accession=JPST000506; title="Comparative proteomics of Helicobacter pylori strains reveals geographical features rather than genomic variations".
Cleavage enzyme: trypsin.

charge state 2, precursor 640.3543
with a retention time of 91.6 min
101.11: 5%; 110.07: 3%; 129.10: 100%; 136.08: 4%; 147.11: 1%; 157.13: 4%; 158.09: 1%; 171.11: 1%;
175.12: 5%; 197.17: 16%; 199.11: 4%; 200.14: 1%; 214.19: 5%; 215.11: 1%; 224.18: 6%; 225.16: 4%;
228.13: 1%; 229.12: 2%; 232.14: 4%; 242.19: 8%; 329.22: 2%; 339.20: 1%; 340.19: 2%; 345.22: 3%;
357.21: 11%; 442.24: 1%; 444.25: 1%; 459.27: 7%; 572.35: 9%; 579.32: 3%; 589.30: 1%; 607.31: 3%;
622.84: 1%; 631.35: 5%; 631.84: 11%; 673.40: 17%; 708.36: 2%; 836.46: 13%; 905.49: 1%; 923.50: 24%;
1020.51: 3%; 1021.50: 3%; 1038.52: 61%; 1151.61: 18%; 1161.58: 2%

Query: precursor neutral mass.
From (m/z − 1.00728) × 2 we get 1278.694 Da.

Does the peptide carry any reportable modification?
None to report.

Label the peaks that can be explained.
a_1 (101.11), imm Y (136.08), y_1-NH3 (158.09), LG internal (171.11), y_1 (175.12), IN-CO internal (200.14), a_2 (214.19), y_2-NH3 (215.11), b_2-H2O (224.18), b_2-NH3 (225.16), IN internal (228.13), ID internal (229.12), y_2 (232.14), b_2 (242.19), a_3 (329.22), b_3-H2O (339.20), b_3-NH3 (340.19), y_3 (345.22), b_3 (357.21), y_4-NH3 (442.24), b_4 (444.25), y_4 (459.27), y_5 (572.35), a_5 (579.32), b_5-H2O (589.30), b_5 (607.31), p-H2O++ (631.35), p-NH3++ (631.84), y_6 (673.40), b_6 (708.36), y_7 (836.46), y_8-H2O (905.49), y_8 (923.50), y_9-H2O (1020.51), y_9-NH3 (1021.50), y_9 (1038.52), y_10 (1151.61)

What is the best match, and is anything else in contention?
KIDSYTINLGR 0.99

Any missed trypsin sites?
1 missed, following K1.

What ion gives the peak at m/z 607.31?
For m/z 607.31, the assignment is b_5: the first 5 residues (KIDSY), charge 1+.

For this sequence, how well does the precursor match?
We calculate m/z 640.3539, so the error is +0.7 ppm.